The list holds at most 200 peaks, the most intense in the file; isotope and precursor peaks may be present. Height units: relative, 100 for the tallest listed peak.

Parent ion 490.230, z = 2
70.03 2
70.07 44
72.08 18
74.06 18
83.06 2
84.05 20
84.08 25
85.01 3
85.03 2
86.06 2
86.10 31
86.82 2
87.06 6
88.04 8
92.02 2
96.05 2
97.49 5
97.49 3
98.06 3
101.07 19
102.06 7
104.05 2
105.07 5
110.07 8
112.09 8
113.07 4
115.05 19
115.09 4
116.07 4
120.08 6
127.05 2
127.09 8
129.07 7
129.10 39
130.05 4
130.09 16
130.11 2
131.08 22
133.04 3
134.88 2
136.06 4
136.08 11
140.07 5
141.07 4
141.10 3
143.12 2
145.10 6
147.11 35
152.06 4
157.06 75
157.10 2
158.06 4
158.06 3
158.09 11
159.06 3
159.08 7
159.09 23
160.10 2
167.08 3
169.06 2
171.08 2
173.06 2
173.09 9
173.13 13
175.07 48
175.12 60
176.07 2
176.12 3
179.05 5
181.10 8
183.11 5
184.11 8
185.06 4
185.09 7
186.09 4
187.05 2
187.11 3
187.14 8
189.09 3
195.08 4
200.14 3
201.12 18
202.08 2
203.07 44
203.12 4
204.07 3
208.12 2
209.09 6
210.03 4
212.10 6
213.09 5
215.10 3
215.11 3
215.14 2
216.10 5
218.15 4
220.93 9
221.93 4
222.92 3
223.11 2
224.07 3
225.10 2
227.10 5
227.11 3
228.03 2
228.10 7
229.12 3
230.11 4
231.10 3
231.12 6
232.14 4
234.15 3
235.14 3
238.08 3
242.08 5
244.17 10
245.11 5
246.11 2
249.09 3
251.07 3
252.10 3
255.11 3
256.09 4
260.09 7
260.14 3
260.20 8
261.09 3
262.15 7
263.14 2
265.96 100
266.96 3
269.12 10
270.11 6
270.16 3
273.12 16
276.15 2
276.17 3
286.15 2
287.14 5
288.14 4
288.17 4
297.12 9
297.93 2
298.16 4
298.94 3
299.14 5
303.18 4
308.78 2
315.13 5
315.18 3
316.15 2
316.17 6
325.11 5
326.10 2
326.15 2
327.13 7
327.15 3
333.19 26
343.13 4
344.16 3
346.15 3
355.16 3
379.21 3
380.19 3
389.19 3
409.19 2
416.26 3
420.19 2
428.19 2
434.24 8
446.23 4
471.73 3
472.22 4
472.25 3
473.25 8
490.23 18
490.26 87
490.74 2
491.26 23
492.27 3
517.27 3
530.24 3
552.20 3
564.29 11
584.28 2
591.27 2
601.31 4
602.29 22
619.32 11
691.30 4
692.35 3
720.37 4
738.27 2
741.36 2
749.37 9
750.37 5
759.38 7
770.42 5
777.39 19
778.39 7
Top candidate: SDGTQGTWK
Conf.: 99%
Other possibilities: none found
Formula: C41H62N12O16; Monoisotopic mass: 978.4407 Da; Intensity explained: 30%; Order not fixed by the main ion series: S1-D2, Q5-G6
Explained peaks: 175.07: a2, 203.07: b2, 129.10: y1-H2O, 147.11: y1, 333.19: y2, 84.08: immonium K-NH3, 159.09: immonium W, 602.29: y5-NH3, 84.05: immonium Q-NH3, 777.39: y7, 101.07: immonium Q, 490.23: p^2, 74.06: immonium T, 130.09: y1-NH3, 619.32: y5, 269.12: int GTQ-H2O, 434.24: y3, 473.25: y4-H2O, 88.04: immonium D, 778.39: y7 iso1, 759.38: y7-H2O, 260.09: b3, 316.17: y2-NH3, 287.14: int GTQ, 242.08: b3-H2O, 185.06: b2-H2O, 601.31: y5-H2O, 343.13: b4-H2O, 720.37: y6, 315.18: y2-H2O, 380.19: y7-H2O^2, 344.16: int GTQG, 204.07: b2 iso1, 160.10: immonium W iso1, 130.11: y1-H2O iso1, 176.07: a2 iso1

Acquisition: Experimental condition: organism: Montipora capitata; material: coral tissue and skeletal matrix. Proteolytic enzyme: trypsin. MS2 spectra: HCD, acquired on Q Exactive.